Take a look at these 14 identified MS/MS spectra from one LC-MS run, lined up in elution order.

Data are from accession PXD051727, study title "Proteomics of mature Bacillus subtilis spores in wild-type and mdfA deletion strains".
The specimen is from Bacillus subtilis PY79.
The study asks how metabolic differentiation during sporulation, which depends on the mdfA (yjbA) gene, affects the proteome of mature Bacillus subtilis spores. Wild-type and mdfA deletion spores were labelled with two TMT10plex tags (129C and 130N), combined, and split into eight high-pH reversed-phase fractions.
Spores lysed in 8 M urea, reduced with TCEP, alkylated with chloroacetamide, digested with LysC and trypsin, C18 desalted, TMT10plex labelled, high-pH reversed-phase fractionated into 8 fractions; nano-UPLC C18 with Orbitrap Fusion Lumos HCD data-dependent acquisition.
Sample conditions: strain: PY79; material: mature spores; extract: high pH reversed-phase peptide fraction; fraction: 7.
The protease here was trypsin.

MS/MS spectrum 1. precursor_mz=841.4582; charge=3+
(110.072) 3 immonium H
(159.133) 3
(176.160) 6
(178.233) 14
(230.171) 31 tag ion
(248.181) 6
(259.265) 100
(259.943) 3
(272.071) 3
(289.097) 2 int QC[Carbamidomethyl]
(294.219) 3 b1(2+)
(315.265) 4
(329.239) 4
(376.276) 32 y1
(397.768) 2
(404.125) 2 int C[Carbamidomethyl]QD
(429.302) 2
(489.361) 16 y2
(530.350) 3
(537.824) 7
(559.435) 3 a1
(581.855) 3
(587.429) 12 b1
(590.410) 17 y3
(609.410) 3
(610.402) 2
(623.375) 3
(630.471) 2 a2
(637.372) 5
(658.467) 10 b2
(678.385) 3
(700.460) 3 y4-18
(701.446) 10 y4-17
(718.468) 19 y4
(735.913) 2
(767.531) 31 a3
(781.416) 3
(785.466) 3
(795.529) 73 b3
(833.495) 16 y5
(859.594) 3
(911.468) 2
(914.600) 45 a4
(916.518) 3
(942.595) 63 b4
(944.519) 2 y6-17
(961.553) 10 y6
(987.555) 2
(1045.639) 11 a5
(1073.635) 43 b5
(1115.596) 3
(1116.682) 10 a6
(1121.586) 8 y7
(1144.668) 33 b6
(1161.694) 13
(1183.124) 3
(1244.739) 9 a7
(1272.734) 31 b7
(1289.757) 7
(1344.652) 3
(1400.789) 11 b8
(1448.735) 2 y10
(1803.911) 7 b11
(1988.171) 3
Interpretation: [TMT6plex]-K[TMT6plex]AHFMAQQC[Carbamidomethyl]QDQTLK[TMT6plex] isolated at M+1
Reliability: very high, 99%
Share of listed intensity explained: 72% | Protein: Uncharacterized protein YuzM (yuzM, C0H3R1) | Organism: Bacillus subtilis | Residues the ladder does not order: none

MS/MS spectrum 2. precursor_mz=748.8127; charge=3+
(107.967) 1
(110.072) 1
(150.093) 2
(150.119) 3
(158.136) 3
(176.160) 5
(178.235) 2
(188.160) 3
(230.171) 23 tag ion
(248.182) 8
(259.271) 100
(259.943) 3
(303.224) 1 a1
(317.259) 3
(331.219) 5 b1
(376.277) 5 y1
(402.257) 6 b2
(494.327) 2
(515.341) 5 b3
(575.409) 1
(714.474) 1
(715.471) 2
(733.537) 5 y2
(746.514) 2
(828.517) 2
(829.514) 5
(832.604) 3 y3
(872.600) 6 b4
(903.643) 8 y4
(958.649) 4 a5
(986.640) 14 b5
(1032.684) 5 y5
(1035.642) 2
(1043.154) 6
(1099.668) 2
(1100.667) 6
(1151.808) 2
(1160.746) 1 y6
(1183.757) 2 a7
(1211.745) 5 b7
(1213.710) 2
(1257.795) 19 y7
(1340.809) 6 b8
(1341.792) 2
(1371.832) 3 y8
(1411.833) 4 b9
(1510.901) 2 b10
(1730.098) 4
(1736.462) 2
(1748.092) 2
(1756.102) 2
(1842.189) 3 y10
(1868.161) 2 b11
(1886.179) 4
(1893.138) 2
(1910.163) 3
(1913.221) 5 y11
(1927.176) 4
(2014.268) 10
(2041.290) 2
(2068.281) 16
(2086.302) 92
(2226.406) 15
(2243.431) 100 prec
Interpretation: [TMT6plex]-TAIK[TMT6plex]NPQEAVK[TMT6plex]K[TMT6plex] isolated at M+1
Reliability: very high, 99%
Share of listed intensity explained: 42% | Protein: Ribose import ATP-binding protein RbsA (rbsA, P36947) | Organism: Bacillus subtilis | Residues the ladder does not order: none

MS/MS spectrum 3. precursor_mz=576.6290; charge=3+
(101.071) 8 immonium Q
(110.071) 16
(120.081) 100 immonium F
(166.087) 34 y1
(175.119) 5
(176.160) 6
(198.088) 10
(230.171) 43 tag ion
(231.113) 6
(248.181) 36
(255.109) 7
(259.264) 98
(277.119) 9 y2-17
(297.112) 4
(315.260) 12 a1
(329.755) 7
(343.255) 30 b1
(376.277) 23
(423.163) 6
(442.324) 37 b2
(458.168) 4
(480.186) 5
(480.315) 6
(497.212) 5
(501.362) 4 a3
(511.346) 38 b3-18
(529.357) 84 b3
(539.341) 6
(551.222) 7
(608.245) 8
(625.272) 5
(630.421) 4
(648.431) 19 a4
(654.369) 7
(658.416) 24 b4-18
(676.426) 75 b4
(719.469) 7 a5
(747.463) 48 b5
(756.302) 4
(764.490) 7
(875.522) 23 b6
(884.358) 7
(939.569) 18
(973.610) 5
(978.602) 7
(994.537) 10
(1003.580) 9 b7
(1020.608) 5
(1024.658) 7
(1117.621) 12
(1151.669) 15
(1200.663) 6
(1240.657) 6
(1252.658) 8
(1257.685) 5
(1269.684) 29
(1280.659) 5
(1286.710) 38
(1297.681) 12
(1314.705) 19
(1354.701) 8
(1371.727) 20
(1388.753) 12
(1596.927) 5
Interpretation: [TMT6plex]-LVSFAQQQMGGGQF isolated at M+1
Reliability: high, 85%
Alternatives: [TMT6plex]-LVSFAQQQMGGGQ[Deamidated]F [very low, 10%]
Share of listed intensity explained: 52% | Protein: Alpha type acid-soluble spore protein SspA (sspA, A0A8I2B7N7) | Organism: Bacillus subtilis | Residues the ladder does not order: Q8-Q13

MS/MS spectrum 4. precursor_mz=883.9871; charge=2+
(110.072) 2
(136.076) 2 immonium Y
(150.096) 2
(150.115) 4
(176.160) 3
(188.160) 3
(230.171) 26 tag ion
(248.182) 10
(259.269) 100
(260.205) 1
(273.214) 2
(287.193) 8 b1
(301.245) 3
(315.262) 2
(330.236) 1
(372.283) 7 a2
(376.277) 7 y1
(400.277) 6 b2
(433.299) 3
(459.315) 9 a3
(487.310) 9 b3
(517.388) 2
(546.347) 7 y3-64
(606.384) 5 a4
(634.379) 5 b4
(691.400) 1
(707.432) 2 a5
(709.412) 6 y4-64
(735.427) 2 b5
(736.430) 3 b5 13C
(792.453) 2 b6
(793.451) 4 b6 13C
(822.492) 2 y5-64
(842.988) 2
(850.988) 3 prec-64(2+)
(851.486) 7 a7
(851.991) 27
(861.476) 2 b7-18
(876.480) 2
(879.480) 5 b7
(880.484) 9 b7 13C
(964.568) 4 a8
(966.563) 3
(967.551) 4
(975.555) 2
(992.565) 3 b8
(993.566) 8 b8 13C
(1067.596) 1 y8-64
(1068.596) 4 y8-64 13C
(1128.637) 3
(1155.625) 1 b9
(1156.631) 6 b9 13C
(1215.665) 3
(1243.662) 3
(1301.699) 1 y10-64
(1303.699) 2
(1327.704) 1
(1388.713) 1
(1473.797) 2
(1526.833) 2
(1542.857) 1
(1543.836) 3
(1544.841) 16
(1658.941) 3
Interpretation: [TMT6plex]-GLSFTGSLYSM[Oxidation]K[TMT6plex] isolated at M+2
Reliability: very high, 99%
Share of listed intensity explained: 43% | Protein: Nicotinate phosphoribosyltransferase (pncB, O32090) | Organism: Bacillus subtilis | Residues the ladder does not order: S10-M11

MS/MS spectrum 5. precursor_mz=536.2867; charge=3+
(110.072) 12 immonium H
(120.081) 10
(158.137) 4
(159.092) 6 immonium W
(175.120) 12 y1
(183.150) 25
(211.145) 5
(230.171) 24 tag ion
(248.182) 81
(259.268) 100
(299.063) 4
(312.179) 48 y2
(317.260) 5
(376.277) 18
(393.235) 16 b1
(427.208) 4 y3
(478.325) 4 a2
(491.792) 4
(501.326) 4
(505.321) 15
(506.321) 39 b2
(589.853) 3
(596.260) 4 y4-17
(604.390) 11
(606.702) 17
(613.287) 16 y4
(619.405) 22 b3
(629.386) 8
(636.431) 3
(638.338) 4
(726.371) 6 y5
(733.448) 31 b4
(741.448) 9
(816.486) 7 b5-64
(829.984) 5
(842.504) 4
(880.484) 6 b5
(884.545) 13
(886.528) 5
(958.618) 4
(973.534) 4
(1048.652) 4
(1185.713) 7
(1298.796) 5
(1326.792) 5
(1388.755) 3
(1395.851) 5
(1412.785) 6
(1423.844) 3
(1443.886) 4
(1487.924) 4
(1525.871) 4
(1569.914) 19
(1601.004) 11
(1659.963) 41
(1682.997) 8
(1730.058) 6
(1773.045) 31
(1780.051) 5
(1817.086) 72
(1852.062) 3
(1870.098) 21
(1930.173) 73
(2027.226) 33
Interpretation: [TMT6plex]-YLLNM[Oxidation]LWDHR isolated at M+1
Reliability: very high, 99%
Share of listed intensity explained: 26% | Protein: Beta-xylosidase (xynB, P94489) | Organism: Bacillus subtilis | Residues the ladder does not order: none

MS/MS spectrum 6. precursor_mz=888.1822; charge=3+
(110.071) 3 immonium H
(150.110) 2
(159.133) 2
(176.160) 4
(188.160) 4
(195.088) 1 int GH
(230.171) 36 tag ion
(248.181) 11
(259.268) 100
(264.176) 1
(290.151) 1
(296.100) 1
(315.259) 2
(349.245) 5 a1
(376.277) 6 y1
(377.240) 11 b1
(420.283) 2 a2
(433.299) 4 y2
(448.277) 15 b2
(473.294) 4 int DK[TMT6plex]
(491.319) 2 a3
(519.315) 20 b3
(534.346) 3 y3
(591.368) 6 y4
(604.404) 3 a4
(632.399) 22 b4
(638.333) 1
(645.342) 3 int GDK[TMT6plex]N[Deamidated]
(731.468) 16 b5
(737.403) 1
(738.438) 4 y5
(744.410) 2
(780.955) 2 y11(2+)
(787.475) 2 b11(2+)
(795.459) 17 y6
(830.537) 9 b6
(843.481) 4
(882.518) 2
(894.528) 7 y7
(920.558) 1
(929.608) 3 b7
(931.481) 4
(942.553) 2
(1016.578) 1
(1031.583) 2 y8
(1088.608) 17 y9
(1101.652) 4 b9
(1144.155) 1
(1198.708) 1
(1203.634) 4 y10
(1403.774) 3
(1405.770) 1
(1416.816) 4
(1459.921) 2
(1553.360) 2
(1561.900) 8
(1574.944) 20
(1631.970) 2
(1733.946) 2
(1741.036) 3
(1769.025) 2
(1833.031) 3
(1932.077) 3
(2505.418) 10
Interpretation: [TMT6plex]-FAALVVVGDK[TMT6plex]N[Deamidated]GHVGFGTGK[TMT6plex] isolated at M+1
Reliability: high, 90%
Share of listed intensity explained: 52% | Protein: Small ribosomal subunit protein uS5 (rpsE, P21467) | Organism: Bacillus subtilis | Residues the ladder does not order: G8-D9

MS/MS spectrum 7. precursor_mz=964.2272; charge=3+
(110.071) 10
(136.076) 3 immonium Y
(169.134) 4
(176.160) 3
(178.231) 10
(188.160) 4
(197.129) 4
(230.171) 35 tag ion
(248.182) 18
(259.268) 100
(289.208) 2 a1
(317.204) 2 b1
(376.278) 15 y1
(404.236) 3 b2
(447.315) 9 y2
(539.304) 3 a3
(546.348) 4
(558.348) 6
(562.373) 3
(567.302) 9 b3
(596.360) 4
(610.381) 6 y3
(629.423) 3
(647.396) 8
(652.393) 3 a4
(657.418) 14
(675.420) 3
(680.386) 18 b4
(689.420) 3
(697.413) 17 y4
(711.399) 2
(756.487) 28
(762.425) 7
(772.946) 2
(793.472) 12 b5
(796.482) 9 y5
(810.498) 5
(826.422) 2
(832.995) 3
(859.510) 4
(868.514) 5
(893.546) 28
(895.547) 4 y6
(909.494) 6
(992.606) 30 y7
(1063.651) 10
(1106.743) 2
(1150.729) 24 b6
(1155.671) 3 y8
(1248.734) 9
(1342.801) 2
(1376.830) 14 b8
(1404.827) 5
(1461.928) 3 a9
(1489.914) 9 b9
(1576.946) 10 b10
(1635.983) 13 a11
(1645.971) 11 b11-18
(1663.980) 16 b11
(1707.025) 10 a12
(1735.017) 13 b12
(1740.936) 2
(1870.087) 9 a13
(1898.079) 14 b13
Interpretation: [TMT6plex]-SSYLIK[TMT6plex]PELSSAYPVVSYAK[TMT6plex] isolated at M+1
Reliability: very high, 99%
Share of listed intensity explained: 50% | Protein: Uncharacterized aminotransferase YodT (yodT, O34662) | Organism: Bacillus subtilis | Residues the ladder does not order: P7-E8

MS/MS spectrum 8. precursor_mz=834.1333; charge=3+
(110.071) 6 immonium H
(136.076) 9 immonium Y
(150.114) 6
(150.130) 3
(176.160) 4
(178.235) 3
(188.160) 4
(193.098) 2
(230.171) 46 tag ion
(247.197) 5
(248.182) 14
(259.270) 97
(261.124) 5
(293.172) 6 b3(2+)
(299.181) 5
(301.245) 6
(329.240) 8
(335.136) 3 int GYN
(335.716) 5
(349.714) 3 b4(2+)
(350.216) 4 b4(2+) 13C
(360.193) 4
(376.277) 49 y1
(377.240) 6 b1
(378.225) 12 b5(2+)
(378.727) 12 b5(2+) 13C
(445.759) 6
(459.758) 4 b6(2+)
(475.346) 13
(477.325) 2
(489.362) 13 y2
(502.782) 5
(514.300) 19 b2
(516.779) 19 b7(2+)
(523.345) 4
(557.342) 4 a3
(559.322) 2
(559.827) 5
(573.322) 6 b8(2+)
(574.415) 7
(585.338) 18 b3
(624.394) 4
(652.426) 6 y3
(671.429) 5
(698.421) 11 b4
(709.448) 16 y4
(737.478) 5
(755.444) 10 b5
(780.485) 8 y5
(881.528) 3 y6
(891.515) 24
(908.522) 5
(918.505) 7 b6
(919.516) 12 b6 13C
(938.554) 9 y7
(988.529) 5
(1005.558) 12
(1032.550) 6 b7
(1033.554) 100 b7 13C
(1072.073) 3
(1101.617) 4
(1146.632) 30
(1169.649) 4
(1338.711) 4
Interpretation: [TMT6plex]-FHAIGYNILATEGTAGYLK[TMT6plex] isolated at M+3
Reliability: very high, 99%
Share of listed intensity explained: 57% | Protein: Carbamoyl phosphate synthase pyrimidine-specific large chain (pyrAB, P25994) | Organism: Bacillus subtilis | Residues the ladder does not order: L9-E12

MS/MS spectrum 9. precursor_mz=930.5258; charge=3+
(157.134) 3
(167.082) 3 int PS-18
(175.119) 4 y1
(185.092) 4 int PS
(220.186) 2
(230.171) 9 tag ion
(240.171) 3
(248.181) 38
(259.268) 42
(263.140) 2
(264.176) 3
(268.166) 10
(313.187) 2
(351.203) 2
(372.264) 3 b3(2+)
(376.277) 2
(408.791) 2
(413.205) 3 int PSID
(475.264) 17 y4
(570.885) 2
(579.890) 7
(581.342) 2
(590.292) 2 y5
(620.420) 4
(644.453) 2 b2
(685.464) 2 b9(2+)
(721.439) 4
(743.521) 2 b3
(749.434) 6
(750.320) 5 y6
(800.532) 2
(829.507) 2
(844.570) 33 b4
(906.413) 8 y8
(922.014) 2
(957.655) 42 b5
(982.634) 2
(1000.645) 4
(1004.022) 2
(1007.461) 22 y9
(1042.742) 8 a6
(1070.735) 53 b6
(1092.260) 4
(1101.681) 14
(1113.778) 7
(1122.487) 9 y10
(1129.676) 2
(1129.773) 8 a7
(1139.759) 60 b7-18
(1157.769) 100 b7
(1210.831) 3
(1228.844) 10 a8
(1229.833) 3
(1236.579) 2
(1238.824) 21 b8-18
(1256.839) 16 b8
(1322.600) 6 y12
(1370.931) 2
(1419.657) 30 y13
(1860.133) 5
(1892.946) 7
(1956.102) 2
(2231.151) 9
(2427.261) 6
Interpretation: [TMT6plex]-GK[TMT6plex]VTIISVIPSIDTGVC[Carbamidomethyl]DAQTR isolated at M+1
Reliability: very high, 99%
Share of listed intensity explained: 69% | Protein: Thiol peroxidase (tpx, P80864) | Organism: Bacillus subtilis | Residues the ladder does not order: G1-K2, S11-I12, G15-V16, A19-T21

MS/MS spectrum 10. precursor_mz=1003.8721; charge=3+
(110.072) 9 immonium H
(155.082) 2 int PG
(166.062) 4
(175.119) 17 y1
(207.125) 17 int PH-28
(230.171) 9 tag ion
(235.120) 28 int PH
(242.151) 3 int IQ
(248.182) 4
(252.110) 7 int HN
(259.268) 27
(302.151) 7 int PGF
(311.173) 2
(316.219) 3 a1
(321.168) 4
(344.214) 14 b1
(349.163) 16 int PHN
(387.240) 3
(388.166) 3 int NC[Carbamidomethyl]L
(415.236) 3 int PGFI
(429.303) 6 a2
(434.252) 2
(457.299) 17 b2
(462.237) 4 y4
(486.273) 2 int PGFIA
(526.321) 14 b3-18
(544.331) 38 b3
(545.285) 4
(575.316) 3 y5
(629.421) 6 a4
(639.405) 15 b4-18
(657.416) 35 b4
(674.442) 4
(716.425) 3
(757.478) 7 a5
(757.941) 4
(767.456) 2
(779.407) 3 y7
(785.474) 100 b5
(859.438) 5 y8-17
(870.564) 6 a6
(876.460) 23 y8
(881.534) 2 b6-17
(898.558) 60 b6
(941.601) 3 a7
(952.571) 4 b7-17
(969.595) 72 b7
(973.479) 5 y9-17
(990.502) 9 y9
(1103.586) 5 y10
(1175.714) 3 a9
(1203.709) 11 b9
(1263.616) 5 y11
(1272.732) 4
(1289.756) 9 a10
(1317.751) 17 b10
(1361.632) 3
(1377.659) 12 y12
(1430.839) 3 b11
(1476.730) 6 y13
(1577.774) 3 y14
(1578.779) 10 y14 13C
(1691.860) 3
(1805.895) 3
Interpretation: [TMT6plex]-NISIQLAPHNITVNC[Carbamidomethyl]LNPGFIATDR isolated at M+2
Reliability: very high, 98%
Share of listed intensity explained: 90% | Protein: NADPH-dependent reductase BacG (bacG, P39644) | Organism: Bacillus subtilis | Residues the ladder does not order: P8-H9, G19-F20, A22-D24

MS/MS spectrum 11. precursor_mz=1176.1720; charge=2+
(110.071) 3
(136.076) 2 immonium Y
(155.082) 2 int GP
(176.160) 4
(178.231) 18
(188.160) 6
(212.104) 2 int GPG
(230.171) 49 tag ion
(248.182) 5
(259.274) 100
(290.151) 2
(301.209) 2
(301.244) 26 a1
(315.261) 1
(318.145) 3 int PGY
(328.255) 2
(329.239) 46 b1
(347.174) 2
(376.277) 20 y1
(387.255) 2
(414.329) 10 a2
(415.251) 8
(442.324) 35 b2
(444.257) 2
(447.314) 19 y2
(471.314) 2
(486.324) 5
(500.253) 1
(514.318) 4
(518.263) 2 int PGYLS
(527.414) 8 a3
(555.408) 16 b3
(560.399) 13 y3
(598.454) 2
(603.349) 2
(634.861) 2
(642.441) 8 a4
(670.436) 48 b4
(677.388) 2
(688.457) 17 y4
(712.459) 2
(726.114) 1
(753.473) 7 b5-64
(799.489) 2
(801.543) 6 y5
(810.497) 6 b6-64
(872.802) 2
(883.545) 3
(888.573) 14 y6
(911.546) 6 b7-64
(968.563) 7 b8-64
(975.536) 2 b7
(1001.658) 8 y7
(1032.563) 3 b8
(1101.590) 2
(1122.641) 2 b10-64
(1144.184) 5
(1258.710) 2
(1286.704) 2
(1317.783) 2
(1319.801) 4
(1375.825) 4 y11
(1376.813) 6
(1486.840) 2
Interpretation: [TMT6plex]-VIIDM[Oxidation]GTGPGYLSIQLAK[TMT6plex] isolated at M+1
Reliability: very high, 99%
Share of listed intensity explained: 65% | Protein: Uncharacterized protein YxbB (yxbB, P46326) | Organism: Bacillus subtilis | Residues the ladder does not order: M5-T7, P9-Y11

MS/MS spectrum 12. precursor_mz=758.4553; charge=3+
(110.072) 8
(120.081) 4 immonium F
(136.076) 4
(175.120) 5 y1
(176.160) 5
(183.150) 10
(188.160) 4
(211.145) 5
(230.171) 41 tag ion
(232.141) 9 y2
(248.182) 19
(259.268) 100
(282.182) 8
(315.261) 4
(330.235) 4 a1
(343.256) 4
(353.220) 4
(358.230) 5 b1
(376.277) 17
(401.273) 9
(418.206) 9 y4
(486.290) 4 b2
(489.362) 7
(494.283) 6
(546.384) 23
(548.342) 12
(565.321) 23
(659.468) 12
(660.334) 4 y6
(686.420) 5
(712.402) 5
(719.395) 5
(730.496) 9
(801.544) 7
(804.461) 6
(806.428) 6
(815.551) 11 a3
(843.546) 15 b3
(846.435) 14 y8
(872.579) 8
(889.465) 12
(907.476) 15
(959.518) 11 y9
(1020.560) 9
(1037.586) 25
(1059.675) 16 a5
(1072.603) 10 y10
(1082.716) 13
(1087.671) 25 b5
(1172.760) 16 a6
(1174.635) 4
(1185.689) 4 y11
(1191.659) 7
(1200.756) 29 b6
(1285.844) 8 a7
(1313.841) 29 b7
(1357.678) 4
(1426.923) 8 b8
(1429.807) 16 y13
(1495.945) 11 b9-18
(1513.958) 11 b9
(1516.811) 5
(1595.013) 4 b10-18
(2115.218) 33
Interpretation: [TMT6plex]-QQK[TMT6plex]PFLLISVIEGEGR isolated at M+1
Reliability: very high, 99%
Share of listed intensity explained: 41% | Protein: Mannose-6-phosphate isomerase ManA (manA, O31646) | Organism: Bacillus subtilis | Residues the ladder does not order: P4-F5, I11-E12, G13-E14

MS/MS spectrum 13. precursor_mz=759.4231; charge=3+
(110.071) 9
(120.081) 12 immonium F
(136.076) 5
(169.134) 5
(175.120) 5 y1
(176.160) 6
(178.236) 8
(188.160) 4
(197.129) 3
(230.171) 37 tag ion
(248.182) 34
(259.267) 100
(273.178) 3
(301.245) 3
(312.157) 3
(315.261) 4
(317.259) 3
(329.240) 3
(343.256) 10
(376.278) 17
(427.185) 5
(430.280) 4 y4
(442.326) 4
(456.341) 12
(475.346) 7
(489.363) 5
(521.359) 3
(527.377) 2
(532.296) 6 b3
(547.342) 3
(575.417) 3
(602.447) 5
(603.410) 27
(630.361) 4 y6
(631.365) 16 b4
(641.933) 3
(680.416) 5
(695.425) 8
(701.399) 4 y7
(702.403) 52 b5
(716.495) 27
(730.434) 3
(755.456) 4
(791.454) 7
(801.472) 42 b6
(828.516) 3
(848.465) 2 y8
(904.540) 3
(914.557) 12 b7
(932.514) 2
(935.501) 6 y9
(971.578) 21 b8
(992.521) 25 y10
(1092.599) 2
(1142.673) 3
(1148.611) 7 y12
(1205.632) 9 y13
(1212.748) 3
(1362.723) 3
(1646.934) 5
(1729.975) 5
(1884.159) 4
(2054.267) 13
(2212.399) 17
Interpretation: [TMT6plex]-NSTVAVLGVGGVGSFAAEALAR isolated at M+1
Reliability: very high, 99%
Share of listed intensity explained: 39% | Protein: tRNA threonylcarbamoyladenosine dehydratase (tcdA, O32037) | Organism: Bacillus subtilis | Residues the ladder does not order: N1-T3, G11-V12, A17-E18, A19-A21

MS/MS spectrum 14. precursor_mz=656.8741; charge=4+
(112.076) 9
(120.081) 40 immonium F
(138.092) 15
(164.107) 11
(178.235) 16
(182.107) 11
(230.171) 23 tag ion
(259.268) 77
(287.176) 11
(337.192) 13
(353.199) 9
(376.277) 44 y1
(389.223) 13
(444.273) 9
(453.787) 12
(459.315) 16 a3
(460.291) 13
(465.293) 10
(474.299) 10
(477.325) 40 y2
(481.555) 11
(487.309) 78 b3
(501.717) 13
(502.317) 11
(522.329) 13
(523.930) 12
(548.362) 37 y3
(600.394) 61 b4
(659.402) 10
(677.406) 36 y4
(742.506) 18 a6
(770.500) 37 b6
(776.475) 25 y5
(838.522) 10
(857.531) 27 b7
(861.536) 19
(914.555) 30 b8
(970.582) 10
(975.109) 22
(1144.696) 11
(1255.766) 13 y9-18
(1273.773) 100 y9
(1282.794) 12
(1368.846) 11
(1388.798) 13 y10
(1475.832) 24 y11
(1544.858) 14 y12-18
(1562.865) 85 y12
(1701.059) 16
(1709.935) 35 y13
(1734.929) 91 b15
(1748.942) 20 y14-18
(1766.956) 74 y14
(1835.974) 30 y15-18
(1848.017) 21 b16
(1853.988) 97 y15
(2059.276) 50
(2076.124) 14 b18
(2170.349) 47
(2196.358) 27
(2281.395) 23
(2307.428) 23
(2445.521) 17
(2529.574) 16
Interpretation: [TMT6plex]-SGLLGISGFSSDLRDIVEATK[TMT6plex] isolated at M+1
Reliability: very high, 99%
Share of listed intensity explained: 65% | Protein: Acetate kinase (ackA, P37877) | Organism: Bacillus subtilis | Residues the ladder does not order: S1-L3, G5-I6, L13-D15